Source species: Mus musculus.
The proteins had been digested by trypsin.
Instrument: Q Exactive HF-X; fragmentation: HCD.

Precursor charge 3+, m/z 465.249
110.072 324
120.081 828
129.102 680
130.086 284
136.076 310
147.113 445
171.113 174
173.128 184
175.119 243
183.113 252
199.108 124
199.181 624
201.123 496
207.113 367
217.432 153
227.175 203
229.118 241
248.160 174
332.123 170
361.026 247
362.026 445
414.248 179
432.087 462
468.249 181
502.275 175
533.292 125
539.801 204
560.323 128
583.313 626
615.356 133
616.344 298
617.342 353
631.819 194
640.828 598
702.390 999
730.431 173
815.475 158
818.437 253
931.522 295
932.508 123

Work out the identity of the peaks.
- Imm-F, 120.081
- y1-H2O, 129.102
- y1-NH3, 130.086
- y1, 147.113
- a2, 201.123
- b2, 229.118
- y2, 248.160
- y5, 533.292
- y9^2+, 539.801
- y10^2+, 583.313
- y11-H2O^2+, 631.819
- y11^2+, 640.828
- y7, 818.437
- y8, 931.522

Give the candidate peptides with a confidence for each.
LDSFLERPSTTK
Reliability: 0.99
Probable second peptide in the scan: LLSLQAQR [z=2] - y1 175.119, b2 227.175, y4 502.275, y5 615.356, y6 702.390, y7 815.475